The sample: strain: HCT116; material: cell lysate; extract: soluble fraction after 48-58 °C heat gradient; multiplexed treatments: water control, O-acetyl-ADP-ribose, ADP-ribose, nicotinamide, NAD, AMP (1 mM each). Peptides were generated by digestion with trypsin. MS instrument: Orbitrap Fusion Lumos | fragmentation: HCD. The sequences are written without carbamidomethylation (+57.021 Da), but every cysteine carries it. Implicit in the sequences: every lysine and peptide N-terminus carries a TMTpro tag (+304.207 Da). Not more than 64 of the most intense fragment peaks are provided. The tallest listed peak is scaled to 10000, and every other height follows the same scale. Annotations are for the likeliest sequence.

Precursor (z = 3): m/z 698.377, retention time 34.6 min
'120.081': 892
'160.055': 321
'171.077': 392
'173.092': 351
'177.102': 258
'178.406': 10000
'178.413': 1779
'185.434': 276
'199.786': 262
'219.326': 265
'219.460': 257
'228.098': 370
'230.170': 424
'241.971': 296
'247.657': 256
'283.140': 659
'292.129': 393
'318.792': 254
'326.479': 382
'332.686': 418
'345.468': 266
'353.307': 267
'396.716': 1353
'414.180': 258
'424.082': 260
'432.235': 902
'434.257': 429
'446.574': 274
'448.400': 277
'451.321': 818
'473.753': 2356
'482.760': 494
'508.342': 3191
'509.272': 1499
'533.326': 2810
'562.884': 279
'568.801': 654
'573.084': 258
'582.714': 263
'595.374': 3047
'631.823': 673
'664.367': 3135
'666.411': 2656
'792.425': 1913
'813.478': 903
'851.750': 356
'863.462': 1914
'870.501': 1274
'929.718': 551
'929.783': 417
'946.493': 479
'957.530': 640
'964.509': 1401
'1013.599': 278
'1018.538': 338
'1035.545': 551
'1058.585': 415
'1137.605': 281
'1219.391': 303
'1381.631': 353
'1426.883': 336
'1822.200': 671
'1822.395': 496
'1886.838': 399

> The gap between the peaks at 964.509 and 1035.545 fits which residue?
The match is alanine (A): gap 71.036, residue mass 71.037.

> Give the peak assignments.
[(120.081, "F immonium"), (173.092, "internal AT"), (292.129, "internal SGF"), (434.257, "b1"), (451.321, "y1"), (508.342, "y2"), (533.326, "b2"), (595.374, "y3"), (664.367, "b3"), (666.411, "y4"), (792.425, "b4"), (813.478, "y5"), (863.462, "b5"), (870.501, "y6"), (946.493, "b6-H2O"), (957.530, "y7"), (964.509, "b6"), (1035.545, "b7"), (1058.585, "y8")]

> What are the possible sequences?
EVMQATATSGFASGK (confidence 99%)

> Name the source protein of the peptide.
Isoform 4 of WW domain-containing adapter protein with coiled-coil (WAC, Q9BTA9-5), residues 190 to 204.

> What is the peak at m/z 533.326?
m/z 533.326: b2, the first 2 residues (EV), charge 1+.

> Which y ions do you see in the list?
y1, y2, y3, y4, y5, y6, y7 and y8.

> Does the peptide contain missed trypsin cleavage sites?
There are none.